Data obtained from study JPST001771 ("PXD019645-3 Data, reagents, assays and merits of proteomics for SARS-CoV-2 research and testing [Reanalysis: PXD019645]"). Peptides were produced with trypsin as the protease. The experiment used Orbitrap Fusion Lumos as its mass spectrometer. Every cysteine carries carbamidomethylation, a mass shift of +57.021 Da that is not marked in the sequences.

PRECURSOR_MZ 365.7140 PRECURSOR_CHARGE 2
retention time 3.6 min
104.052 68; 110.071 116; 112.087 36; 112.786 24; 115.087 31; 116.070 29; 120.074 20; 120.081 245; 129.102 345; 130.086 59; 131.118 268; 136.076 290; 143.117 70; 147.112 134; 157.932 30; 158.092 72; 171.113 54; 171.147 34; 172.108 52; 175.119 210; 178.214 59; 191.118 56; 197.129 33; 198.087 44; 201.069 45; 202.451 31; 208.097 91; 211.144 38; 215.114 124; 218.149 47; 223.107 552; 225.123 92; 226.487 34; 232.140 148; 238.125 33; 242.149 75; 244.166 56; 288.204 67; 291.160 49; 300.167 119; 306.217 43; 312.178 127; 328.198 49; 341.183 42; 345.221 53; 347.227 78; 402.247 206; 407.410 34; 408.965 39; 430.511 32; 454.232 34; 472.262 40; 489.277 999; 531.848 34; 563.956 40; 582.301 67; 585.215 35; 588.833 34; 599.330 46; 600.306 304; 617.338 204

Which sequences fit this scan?
#1 LQSGIGR (prob. 0.98)

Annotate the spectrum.
112.087 = imm R-NH3 | 143.117 = int. GI-CO | 158.092 = y1-NH3 | 171.113 = int. GI | 175.119 = y1 | 215.114 = y2-NH3 | 225.123 = b2-NH3 | 232.140 = y2 | 242.149 = b2 | 300.167 = y6-H2O^2+ | 328.198 = y3-NH3 | 345.221 = y3 | 402.247 = y4 | 489.277 = y5 | 599.330 = y6-H2O | 600.306 = y6-NH3 | 617.338 = y6

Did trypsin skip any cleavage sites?
No.

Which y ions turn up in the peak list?
y1, y2, y3, y4, y5 and y6.

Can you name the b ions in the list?
b2.

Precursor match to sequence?
By calculation the m/z is 365.7139, which means an error of +0.2 ppm.